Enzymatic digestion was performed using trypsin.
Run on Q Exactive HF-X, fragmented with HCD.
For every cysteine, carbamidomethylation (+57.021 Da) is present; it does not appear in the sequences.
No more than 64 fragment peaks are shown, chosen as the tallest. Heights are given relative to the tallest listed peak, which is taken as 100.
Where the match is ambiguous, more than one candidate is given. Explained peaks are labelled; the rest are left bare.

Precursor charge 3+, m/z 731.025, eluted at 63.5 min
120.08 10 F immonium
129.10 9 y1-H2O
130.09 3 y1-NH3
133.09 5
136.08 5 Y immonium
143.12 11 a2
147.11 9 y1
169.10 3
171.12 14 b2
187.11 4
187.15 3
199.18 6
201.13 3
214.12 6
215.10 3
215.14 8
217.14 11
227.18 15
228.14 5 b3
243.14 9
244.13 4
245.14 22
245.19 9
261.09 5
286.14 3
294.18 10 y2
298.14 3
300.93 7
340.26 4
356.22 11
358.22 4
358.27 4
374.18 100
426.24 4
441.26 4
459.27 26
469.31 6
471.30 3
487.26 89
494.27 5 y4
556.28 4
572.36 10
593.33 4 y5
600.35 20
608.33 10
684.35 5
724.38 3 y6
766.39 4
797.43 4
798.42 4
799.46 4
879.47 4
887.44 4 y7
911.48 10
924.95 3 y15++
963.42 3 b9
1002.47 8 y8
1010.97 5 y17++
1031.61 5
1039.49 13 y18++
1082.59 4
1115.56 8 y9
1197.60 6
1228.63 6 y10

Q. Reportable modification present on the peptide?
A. Yes, it carries deamidation on N8.

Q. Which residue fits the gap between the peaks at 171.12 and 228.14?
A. The difference is 57.02, which corresponds to glycine (G), residue mass 57.02.

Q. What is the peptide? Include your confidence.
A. LGGDDFDN[+0.9840]KIIDYMVAEFK, very likely

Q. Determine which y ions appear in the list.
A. y1, y2, y4, y5, y6, y7, y8, y9, y10, y15, y17 and y18.

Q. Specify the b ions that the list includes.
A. b2, b3 and b9.

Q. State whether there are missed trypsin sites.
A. Number missed: 1, directly after K9.

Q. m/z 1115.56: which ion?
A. Ion: y9. m/z: 1115.56. Corresponds to the last 9 residues (IDYMVAEFK), charge 1+.